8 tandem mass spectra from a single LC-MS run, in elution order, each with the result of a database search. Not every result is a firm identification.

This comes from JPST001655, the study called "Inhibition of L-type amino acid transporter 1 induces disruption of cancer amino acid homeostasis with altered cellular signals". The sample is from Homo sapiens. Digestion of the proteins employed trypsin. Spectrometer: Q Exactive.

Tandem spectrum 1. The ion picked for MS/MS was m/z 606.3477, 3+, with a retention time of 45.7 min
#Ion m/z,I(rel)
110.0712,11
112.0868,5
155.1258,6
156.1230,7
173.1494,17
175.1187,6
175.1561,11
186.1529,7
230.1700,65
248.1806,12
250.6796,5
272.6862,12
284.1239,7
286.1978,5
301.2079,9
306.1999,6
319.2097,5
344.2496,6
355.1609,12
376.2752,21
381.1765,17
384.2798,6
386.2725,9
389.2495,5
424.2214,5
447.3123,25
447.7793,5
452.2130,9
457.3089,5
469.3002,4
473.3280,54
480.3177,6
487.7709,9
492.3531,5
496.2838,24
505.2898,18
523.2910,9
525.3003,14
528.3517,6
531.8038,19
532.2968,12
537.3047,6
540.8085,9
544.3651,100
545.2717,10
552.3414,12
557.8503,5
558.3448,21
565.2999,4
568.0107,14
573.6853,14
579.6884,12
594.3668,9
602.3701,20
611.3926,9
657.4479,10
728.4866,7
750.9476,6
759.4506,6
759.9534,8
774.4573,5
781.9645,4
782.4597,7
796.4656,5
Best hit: [TMT6plex]-C[Carbamidomethyl]SVLEARDLAPK[TMT6plex]
Confidence in the match: about even
Also possible: none in contention
Observed mass: 1816.021 Da
Marked peaks:
y3 544.3651
intact tag 230.1700
y2 473.3280
y1 376.2752
y3(2+) 272.6862
y4 657.4479
b7(2+) 523.2910
imm. R-NH3 112.0868

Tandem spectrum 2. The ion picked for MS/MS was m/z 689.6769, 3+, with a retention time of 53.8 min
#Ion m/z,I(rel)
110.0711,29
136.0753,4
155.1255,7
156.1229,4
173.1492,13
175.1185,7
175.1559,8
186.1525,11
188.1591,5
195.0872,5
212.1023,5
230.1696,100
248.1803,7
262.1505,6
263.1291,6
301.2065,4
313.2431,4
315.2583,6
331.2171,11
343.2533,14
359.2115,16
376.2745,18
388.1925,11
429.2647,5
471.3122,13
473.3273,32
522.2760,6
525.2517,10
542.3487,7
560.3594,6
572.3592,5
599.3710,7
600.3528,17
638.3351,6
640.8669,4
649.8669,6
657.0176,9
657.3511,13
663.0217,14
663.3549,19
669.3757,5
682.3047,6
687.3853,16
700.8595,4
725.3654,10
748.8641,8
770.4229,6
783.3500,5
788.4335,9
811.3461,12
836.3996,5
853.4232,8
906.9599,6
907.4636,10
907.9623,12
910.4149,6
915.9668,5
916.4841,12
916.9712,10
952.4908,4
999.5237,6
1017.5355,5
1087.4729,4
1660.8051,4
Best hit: [TMT6plex]-LQESTQTVQSLHGS[Phospho]SR
Confidence in the match: highly likely
Also possible: [TMT6plex]-LQESTQTVQSLHGSS[Phospho]R (less likely)
Modifications: a TMT 6/10/11-plex tag on the N-terminus and phosphorylation on S14; Theoretical neutral mass: 2065.9997 Da; Observed mass: 2066.009 Da
Marked peaks, assuming the first:
intact tag 230.1696
imm. H 110.0711
b3 600.3528
b4 687.3853
b1 343.2533
prec-H3PO4(3+) iso1 657.3511
b2 471.3122
b6 916.4841
y4-H3PO4 388.1925
y5-H3PO4 525.2517
y7-H3PO4 725.3654
prec-H3PO4(3+) 657.0176
b5 788.4335
y8-H3PO4 853.4232
y1 175.1185
y5-H3PO4(2+) 263.1291
b5-H2O 770.4229
y2 262.1505
a1 315.2583
y6-H3PO4 638.3351
y12-NH3(2+) 682.3047
b7-H2O 999.5237
a3 572.3592
b7 1017.5355
b4-H2O 669.3757
y9-H3PO4 952.4908

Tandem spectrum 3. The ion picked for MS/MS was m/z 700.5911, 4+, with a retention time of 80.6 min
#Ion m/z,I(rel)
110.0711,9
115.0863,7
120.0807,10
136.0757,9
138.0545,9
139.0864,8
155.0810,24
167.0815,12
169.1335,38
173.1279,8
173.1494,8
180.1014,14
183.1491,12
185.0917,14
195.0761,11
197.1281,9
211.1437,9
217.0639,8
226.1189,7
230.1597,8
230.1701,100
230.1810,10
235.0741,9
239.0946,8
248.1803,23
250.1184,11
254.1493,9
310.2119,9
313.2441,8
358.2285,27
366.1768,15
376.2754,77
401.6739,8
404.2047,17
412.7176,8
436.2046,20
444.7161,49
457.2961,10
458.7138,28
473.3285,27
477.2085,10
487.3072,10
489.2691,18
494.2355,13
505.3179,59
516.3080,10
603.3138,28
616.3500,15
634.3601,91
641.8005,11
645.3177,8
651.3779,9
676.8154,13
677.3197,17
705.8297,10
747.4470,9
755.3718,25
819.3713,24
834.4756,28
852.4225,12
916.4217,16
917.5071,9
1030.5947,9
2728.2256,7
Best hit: unknown
Observed mass: 2798.335 Da

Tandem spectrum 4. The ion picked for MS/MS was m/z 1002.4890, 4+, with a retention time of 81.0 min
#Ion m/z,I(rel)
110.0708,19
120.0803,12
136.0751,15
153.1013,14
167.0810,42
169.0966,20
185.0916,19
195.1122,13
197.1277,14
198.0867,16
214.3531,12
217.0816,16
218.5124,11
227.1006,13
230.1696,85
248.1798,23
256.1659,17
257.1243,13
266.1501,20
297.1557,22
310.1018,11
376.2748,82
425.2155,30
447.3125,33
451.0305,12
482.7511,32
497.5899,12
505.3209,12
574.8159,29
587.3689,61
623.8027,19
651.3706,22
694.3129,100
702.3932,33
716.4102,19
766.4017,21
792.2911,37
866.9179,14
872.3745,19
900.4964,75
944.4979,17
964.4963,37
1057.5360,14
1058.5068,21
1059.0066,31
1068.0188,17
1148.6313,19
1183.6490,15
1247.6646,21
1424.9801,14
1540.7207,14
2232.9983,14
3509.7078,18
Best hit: no reliable match
Observed mass: 4005.927 Da

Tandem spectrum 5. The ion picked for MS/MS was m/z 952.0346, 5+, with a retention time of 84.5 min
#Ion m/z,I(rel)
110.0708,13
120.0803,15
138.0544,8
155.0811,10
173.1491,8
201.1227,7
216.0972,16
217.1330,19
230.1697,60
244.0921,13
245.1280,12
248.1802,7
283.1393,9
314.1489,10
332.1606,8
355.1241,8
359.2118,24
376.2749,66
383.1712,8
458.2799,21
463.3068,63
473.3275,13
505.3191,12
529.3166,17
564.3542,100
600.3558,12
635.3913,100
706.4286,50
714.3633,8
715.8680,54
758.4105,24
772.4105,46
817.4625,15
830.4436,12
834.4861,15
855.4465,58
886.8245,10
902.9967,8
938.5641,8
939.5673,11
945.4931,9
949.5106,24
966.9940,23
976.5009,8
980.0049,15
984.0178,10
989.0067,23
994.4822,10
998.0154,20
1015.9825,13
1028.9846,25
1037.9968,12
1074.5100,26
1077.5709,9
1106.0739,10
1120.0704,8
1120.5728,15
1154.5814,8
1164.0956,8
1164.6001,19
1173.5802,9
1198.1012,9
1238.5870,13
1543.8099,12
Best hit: not identified
Observed mass: 4755.137 Da

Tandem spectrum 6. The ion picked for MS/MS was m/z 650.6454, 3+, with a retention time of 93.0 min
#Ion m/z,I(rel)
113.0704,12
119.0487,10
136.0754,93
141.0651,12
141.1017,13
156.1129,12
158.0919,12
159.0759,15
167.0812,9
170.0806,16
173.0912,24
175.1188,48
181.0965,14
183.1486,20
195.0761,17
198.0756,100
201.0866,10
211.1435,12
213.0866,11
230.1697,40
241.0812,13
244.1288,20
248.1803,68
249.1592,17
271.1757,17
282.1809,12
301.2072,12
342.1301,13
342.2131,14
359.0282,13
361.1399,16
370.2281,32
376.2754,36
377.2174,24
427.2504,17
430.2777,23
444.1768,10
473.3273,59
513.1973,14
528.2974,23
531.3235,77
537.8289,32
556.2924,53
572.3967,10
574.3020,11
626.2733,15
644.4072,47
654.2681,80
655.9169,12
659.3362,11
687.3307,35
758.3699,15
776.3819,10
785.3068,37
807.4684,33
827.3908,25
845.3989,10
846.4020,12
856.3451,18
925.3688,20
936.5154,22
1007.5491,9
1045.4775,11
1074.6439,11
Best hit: none found
Observed mass: 1948.914 Da

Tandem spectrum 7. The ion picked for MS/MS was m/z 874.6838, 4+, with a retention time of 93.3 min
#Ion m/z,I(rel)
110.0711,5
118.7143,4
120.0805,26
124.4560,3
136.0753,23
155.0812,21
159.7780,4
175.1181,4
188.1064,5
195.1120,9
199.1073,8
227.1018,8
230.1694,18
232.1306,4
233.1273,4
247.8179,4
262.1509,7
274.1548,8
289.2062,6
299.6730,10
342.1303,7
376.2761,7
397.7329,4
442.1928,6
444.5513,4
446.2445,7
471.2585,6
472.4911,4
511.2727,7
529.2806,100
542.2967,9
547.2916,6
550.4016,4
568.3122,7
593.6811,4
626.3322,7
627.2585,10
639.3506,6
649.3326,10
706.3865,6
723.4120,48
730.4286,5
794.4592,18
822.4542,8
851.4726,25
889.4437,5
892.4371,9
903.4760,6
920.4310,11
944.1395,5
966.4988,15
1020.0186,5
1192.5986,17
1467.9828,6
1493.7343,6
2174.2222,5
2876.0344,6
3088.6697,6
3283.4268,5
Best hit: no confident match
Observed mass: 3494.706 Da

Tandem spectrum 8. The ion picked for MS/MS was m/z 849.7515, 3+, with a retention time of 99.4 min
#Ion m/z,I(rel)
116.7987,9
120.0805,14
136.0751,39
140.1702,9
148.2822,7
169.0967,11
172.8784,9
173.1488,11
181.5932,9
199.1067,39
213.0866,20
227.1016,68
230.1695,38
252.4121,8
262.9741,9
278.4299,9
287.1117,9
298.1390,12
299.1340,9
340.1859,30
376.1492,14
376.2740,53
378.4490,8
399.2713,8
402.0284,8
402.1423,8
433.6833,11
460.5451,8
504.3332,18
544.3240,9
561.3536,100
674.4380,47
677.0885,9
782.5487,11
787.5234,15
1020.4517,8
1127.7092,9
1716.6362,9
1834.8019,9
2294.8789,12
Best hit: no confident match
Observed mass: 2546.233 Da